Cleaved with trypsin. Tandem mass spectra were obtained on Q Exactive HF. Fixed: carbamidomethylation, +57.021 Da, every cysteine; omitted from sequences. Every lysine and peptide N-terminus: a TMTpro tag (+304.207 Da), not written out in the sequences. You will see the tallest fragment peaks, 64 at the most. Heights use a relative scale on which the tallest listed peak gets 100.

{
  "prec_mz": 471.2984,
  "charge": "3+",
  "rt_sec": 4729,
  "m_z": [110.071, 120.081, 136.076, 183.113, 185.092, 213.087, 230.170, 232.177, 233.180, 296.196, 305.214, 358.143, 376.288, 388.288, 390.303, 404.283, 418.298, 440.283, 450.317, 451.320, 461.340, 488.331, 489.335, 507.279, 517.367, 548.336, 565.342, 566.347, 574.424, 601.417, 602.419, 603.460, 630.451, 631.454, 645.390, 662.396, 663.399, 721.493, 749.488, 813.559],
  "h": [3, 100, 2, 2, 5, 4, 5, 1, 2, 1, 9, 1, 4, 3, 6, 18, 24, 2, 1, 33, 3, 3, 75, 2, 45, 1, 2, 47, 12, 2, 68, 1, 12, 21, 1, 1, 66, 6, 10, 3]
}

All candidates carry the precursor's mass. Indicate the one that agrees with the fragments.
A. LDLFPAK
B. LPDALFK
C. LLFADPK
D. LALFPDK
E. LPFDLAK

Result: D, LALFPDK.

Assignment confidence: 99%
Peaks accounted for: 120.081 (imm. F); 185.092 (int(PD-CO)); 213.087 (int(PD)); 305.214 (intact tag); 390.303 (a1); 418.298 (b1); 451.320 (y1); 461.340 (a2); 489.335 (b2); 548.336 (y2-H2O); 566.347 (y2); 574.424 (a3); 602.419 (b3); 645.390 (y3-H2O); 663.399 (y3); 721.493 (a4); 749.488 (b4)